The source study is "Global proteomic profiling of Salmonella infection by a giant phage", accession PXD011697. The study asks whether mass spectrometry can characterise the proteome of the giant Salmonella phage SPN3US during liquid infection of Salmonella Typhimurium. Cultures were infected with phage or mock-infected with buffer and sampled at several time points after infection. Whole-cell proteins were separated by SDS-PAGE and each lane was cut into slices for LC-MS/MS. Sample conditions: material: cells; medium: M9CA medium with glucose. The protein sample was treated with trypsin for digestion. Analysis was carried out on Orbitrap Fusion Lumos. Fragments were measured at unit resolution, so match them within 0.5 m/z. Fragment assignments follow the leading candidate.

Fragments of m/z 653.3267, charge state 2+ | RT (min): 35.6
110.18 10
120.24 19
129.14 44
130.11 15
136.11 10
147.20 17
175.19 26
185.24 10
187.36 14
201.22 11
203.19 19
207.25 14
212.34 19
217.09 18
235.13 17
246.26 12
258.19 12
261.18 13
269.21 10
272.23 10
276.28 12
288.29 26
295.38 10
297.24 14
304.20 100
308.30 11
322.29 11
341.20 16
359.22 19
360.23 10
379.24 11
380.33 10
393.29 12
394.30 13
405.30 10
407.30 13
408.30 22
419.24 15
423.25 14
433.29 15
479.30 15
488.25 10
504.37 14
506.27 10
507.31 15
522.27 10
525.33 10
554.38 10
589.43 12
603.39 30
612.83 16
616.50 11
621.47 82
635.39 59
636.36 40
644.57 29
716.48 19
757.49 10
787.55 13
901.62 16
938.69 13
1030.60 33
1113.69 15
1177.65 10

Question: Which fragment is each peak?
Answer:
  175.19 y1 +R
  304.20 y2 +E
  419.24 y3 +D
  603.39 y5 +AI
  716.48 y6 +L
  787.55 y7 +A
  394.30 y7(2+)
  901.62 y8 +N
  1030.60 y9 +E
  1177.65 y10 +M(ox)
  589.43 y10(2+)
  276.28 b2 +KM(ox)
  405.30 b3 +E
  258.19 b2-H2O
  757.49 b7-NH3
  1113.69 b10-H2O
  644.57 p-H2O(2+)

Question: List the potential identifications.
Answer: KM(ox)ENALAIDER (prob. 0.99)

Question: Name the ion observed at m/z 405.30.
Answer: It is b3 at m/z 405.30: the first 3 residues (KME), charge 1+.

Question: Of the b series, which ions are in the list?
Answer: b2 and b3.